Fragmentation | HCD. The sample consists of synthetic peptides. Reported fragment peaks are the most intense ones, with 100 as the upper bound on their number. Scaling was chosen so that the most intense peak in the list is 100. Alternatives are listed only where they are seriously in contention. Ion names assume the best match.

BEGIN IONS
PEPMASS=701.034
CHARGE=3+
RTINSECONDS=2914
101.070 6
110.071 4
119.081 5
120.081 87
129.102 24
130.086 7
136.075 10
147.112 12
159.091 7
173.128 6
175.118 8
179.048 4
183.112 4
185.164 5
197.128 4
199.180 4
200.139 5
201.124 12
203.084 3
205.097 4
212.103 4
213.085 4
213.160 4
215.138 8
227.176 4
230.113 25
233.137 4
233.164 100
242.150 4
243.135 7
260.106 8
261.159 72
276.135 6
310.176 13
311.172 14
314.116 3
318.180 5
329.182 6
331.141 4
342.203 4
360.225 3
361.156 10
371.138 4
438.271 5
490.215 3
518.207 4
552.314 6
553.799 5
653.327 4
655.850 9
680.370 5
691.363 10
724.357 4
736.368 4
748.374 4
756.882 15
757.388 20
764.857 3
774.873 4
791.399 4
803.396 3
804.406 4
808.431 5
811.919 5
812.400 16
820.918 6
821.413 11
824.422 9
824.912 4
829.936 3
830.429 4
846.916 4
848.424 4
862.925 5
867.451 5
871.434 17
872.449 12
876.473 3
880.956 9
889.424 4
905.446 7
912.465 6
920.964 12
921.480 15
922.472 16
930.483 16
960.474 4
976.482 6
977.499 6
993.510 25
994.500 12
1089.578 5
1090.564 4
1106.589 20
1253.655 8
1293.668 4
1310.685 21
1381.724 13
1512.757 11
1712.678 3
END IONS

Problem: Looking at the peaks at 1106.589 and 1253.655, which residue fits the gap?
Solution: Subtraction gives 147.066, which matches the residue mass of phenylalanine (F) (147.068).

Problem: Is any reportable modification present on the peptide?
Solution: No, nothing to report.

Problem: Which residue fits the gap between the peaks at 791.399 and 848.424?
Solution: Subtraction gives 57.025, which matches the residue mass of glycine (G) (57.021).

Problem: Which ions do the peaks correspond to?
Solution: 233.16 is a2, 120.08 is imm F, 261.16 is b2, 230.11 is int. TQ, 993.51 is y8, 129.10 is y1-H2O, 1310.69 is y11, 757.39 is y13++ 13C, 1106.59 is y9, 871.43 is y15++, 922.47 is y7, 812.40 is y14-NH3++, 756.88 is y13++, 311.17 is int. VTQ-H2O, 310.18 is y2, 1381.72 is y12, 201.12 is int. VT, 920.96 is y16++, 147.11 is y1, 821.41 is y14++ 13C, 1512.76 is y13, 361.16 is int. TQM, 136.08 is imm Y, 691.36 is y12++, 655.85 is y11++, 260.11 is int. QM, 1253.66 is y10, 905.45 is y7-NH3, 130.09 is y1-NH3, 552.31 is y4, 977.50 is y17++, 329.18 is int. VTQ, 976.48 is y8-NH3, 912.47 is y16-NH3++, 173.13 is int. VT-CO, 101.07 is imm Q, 820.92 is y14++, 276.14 is int. AGF, 438.27 is y3, 553.80 is y9++, 862.93 is y15-NH3++, 1089.58 is y9-NH3, 185.16 is int. LV-CO, 680.37 is y5, 318.18 is int. GFL, 808.43 is y6, 205.10 is int. GF, 183.11 is int. VT-H2O, 848.42 is b8, 830.43 is b8-H2O, 213.16 is int. LV, 1090.56 is b10-H2O, 212.10 is int. TQ-H2O, 791.40 is b7, 1293.67 is b12, 748.37 is y13-NH3++, 331.14 is int. QMA, 203.08 is int. MA, 360.23 is b3

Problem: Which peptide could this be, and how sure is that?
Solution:
1. FLVTQMAGFLANQQNKYK - high

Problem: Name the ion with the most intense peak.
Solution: At m/z 233.164 the ion is a2, which denotes the first 2 residues (FL), charge 1+, minus CO.

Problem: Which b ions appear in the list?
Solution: b2, b3, b7, b8 and b12.

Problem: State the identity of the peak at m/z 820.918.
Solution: The ion observed at m/z 820.918 is y14++. It represents the last 14 residues (QMAGFLANQQNKYK), charge 2+.

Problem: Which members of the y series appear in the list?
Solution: y1, y2, y3, y4, y5, y6, y7, y8, y9, y10, y11, y12, y13, y14, y15, y16 and y17.